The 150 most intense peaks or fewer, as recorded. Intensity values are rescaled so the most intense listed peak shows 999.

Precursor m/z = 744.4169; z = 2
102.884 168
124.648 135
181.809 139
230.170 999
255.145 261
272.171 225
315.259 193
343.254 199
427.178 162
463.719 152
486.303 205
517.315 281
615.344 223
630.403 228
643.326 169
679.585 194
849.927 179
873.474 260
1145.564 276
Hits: {"(tmt)-LSSINEEITPR": "99%"}
Chemical formula: C61[13C]4H111N16[15N]O22
Precursor mass error: -0.1 ppm
Matched intensity: 72%
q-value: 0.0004
Taxon: Homo sapiens
Cleavage: one end was not made by the enzyme
Ion assignments: 272.171 is y2; 486.303 is y4; 615.344 is y5; 1145.564 is y10; 343.254 is b1; 517.315 is b3; 630.403 is b4; 873.474 is b6; 255.145 is y2-NH3; 315.259 is a1; 230.170 is tag ion

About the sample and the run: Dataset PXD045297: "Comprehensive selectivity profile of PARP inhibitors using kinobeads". Derived from Homo sapiens. Sample conditions: material: lysate mix of HEK293, K-562, HepG2 cells and placenta; method: kinobeads pull-down, TMT labelled. The enzyme used for digestion was trypsin.